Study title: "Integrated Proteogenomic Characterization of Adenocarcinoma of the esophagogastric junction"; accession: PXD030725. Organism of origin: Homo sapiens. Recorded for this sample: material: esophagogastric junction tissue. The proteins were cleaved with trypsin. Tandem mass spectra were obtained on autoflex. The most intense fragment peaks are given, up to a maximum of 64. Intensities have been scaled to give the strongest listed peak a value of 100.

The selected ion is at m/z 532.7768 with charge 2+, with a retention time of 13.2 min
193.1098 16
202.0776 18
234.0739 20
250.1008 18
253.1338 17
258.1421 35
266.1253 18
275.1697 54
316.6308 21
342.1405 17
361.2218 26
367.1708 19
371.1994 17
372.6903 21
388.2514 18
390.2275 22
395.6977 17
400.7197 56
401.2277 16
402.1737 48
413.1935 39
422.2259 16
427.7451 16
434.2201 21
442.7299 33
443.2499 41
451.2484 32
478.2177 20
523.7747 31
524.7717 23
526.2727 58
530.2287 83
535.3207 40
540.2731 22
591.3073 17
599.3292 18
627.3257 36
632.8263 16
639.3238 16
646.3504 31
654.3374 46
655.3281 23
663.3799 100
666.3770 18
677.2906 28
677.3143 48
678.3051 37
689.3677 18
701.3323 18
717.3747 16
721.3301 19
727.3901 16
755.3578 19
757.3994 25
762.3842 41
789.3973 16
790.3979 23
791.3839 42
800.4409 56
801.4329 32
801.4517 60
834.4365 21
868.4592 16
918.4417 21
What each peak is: 275.1697 is y(2)+ +QK; 388.2514 is y(3)+ +L; 535.3207 is y(4)+ +F; 663.3799 is y(5)+ +Q; 800.4409 is y(6)+ +H; 400.7197 is y(6)++; 451.2484 is y(7)++ +T; 402.1737 is b(3)+ +YTH; 530.2287 is b(4)+ +Q; 677.3143 is b(5)+ +F; 790.3979 is b(6)+ +L; 395.6977 is b(6)++; 918.4417 is b(7)+ +Q; 258.1421 is y(2)-NH3+; 646.3504 is y(5)-NH3+; 442.7299 is y(7)-NH3++; 762.3842 is a(6)+; 523.7747 is parent-H2O++; 367.1708 is int THQ; 413.1935 is int HQF; 526.2727 is int HQFL
Best match: YTHQFLQK, 0.99
PTMs: none
Chemical formula: C50H73N13O13
Calculated monoisotopic mass: 1063.5451 Da
Precursor mass error: -5.7 ppm
Matched intensity: 47%
Source protein: Inositol 1,4,5-trisphosphate-gated calcium channel ITPR3 (ITPR3, Q14573)
Position in protein: 1227-1234